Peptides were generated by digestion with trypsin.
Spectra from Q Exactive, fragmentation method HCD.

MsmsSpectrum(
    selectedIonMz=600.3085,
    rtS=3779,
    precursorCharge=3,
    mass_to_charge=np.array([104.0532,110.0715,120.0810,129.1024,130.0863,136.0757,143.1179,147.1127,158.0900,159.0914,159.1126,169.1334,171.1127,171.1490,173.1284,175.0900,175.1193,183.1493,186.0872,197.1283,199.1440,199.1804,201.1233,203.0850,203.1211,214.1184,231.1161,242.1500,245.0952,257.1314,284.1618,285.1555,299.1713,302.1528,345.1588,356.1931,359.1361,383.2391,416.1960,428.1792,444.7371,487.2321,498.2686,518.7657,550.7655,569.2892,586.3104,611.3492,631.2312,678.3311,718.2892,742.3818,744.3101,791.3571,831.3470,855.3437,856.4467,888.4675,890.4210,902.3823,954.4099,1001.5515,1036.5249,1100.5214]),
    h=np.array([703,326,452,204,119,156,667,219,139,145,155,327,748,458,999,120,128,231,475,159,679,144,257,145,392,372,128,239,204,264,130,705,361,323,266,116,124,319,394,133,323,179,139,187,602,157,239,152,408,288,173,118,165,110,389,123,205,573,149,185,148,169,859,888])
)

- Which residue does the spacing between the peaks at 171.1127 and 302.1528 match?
  For a gap of 131.0401, the match is methionine (M), with residue mass 131.0405.

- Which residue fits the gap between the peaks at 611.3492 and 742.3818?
  gap=131.0326; residue=methionine (M); residue mass=131.0405

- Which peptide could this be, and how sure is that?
  VAMVNAIPM[Oxidation]NMLDHVK
Probability: 95%
Competing matches: VAMVNAIPMNM[Oxidation]LDHVK [5%]
Localization is not certain.

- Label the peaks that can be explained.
  1100.5214 = y9; 1036.5249 = y9-CH4SO; 171.1127 = b2; 285.1555 = int VNA; 104.0532 = Imm-M; 143.1179 = a2; 550.7655 = y9++; 416.1960 = int AMVN; 299.1713 = int NAI; 110.0715 = Imm-H; 302.1528 = b3; 383.2391 = y3; 345.1588 = int MVN; 147.1127 = y1; 129.1024 = y1-H2O; 518.7657 = y9-CH4SO++; 718.2892 = int PM[Oxidation]NMLD; 611.3492 = y5; 498.2686 = y4; 359.1361 = int PM[Oxidation]N; 130.0863 = y1-NH3; 742.3818 = y6

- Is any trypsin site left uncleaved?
  No.

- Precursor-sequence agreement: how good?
  +5.4 ppm, based on a calculated m/z of 600.3053.

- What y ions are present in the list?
  y1, y3, y4, y5, y6 and y9.